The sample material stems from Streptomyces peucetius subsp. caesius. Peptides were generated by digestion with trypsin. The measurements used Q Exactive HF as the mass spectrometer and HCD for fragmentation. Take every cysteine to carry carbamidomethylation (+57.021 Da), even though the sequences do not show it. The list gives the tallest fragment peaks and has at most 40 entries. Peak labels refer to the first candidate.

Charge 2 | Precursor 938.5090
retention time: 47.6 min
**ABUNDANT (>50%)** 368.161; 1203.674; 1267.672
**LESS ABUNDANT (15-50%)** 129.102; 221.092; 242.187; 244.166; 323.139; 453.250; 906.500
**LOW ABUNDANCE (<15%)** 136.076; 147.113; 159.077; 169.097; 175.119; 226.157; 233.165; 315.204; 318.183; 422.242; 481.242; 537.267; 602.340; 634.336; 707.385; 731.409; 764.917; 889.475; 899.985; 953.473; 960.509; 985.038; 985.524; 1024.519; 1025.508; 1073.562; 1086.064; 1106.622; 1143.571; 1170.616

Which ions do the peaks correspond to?
147.11: y1 +K
244.17: y2 +P
315.20: y3 +A
731.41: y7
1073.56: y11
1170.62: y12 +P
1267.67: y13 +P
634.34: y13++
221.09: b2 +YG
368.16: b3 +F
481.24: b4 +I
129.10: y1-H2O
226.16: y2-H2O
1106.62: y12-CH4SO
1203.67: y13-CH4SO
602.34: y13-CH4SO++
453.25: a4
169.10: internal PA
242.19: internal IK
318.18: internal GFI
422.24: internal PPAGV
537.27: internal PPAGVD
136.08: Imm-Y

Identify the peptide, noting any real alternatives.
YGFIKPPAGVDVAM(ox)VAPK (confidence 99%)

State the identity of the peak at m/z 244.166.
m/z 244.166, ion y2, the last 2 residues (PK), charge 1+.

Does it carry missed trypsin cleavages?
Zero missed sites.